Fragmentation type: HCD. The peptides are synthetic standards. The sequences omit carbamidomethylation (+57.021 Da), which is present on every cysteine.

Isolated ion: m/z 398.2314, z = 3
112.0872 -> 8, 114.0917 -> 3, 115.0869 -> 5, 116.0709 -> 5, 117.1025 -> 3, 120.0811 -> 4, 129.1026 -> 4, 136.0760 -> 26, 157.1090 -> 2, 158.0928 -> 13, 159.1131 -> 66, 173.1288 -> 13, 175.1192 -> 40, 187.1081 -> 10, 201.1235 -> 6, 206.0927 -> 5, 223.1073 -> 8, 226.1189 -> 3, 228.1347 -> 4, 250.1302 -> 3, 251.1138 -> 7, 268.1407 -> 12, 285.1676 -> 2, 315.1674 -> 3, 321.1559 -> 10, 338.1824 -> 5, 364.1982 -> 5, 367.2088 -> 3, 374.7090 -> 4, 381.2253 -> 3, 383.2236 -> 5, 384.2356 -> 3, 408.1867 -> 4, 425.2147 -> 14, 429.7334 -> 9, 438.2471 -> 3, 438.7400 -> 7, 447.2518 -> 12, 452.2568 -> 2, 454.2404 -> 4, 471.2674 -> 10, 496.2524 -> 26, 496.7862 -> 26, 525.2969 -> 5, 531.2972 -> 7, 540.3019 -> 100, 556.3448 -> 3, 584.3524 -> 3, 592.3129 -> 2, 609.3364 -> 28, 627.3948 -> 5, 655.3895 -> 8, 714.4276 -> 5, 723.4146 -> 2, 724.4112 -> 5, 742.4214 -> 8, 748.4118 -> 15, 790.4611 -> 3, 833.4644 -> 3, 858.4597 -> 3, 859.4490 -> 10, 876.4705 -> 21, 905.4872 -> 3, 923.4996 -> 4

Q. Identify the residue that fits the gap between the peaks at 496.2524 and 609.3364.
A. The spacing of 113.0840 matches leucine or isoleucine (L/I), whose residue mass is 113.0841.

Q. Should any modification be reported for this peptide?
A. No, nothing to report.

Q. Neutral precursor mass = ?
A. 1191.672 Da = 3 × (m/z − 1.00728).

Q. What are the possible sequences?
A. ISVQRLASYR, near certain, 99%

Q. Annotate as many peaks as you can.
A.
175.1192  y1+
338.1824  y2+
425.2147  y3+
496.2524  y4+
609.3364  y5+
383.2236  y6++
447.2518  y7++
496.7862  y8++
540.3019  y9++
201.1235  b2+
584.3524  b5+
157.1090  y1-H2O+
158.0928  y1-NH3+
321.1559  y2-NH3+
408.1867  y3-NH3+
592.3129  y5-NH3+
748.4118  y6-NH3+
374.7090  y6-NH3++
876.4705  y7-NH3+
438.2471  y7-H2O++
438.7400  y7-NH3++
531.2972  y9-H2O++
173.1288  a2+
159.1131  int. SV-CO
187.1081  int. SV
228.1347  int. VQ
285.1676  int. QR
315.1674  int. SVQ
384.2356  int. VQR
471.2674  int. SVQR
112.0872  imm R-NH3
136.0760  imm Y

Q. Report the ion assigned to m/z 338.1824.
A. m/z 338.1824 is identified as y2+, representing the last 2 residues (YR), charge 1+.

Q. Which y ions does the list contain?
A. y1, y2, y3, y4, y5, y6, y7, y8 and y9.